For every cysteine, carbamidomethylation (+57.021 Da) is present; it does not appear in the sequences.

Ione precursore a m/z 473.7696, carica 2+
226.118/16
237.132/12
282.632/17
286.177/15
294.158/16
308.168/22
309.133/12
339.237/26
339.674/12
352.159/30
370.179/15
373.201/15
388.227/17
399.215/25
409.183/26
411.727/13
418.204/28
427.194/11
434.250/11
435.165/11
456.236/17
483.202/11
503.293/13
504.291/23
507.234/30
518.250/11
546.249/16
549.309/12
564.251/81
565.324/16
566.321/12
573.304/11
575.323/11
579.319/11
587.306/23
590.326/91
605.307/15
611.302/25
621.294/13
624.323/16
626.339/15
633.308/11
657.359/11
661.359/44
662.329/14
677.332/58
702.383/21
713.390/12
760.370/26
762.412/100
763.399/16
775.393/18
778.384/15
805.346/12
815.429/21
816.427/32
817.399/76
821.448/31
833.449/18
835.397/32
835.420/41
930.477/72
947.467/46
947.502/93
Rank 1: LATASAAVSR [very strong, 99%]
Modifications: none
Theoretical neutral mass: 945.5243 Da
Mass error: +0.3 ppm
Matched intensity: 20%
Backbone bonds with an ion: 5 of 9
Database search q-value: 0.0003
Order not fixed by the main ion series: A6-R10
Interpreted peaks: 503.293 [y(5)] | 590.326 [y(6)] | 661.359 [y(7)] | 762.412 [y(8)] | 833.449 [y(9)] | 286.177 [b(3)] | 573.304 [y(6)-NH3] | 816.427 [y(9)-NH3]

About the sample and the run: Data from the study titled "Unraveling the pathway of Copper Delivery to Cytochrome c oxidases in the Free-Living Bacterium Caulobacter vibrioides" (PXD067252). Source species: Caulobacter vibrioides NA1000. The sample: strain: NA1000; material: whole cells. Protease for the digest: trypsin. Measurements were performed with timsTOF Pro as the instrument.